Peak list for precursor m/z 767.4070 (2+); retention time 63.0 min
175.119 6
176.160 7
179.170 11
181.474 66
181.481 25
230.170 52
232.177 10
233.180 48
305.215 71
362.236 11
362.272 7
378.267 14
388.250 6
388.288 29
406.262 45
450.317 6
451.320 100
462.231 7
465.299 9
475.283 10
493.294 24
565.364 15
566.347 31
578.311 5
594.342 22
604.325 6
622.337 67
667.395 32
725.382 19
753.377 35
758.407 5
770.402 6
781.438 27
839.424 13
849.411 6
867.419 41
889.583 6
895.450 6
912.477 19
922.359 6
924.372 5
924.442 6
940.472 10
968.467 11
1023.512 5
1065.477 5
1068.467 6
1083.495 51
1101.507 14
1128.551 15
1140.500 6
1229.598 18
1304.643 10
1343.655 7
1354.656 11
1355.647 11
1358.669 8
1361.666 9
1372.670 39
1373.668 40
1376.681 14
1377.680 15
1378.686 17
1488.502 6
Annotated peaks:
y_1	451.32
y_2	566.35
y_3	667.40
y_4	781.44
y_5	912.48
y_7	1128.55
b_1	406.26
b_2	493.29
b_3	622.34
b_4	753.38
b_5	867.42
b_6	968.47
b_7	1083.50
y_5-NH3	895.45
y_6-H2O	1023.51
b_2-H2O	475.28
b_3-H2O	604.33
b_5-H2O	849.41
b_7-H2O	1065.48
a_1	378.27
a_2	465.30
a_3	594.34
a_4	725.38
a_5	839.42
a_6	940.47
precursor-H2O^2	758.41
whole tag	305.22
Proposed peptide: [+304.2071]-TSEMNTDK[+304.2071], very strong, 99%
Modifications: a TMTpro tag on the N-terminus and a TMTpro tag on K8; Share of listed intensity explained: 55%; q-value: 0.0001; Observed mass: 1532.799 Da; Order taken from the database: none

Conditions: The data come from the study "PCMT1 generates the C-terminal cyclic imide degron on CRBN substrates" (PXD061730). Species listed for the study: Homo sapiens and Mus musculus. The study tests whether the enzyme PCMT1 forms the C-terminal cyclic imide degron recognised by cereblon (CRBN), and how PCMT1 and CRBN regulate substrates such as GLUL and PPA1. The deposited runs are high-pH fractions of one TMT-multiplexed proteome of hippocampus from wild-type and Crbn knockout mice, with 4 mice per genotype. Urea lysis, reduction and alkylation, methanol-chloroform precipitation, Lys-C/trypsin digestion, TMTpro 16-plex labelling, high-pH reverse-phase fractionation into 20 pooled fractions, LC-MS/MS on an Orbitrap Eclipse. Recorded for this sample: run type: fraction series; material: hippocampus; tmt channels: wild type and Crbn knockout mice (4 each); fraction: 14. Protease: trypsin. The spectra come from Orbitrap Eclipse, and fragmentation was by HCD.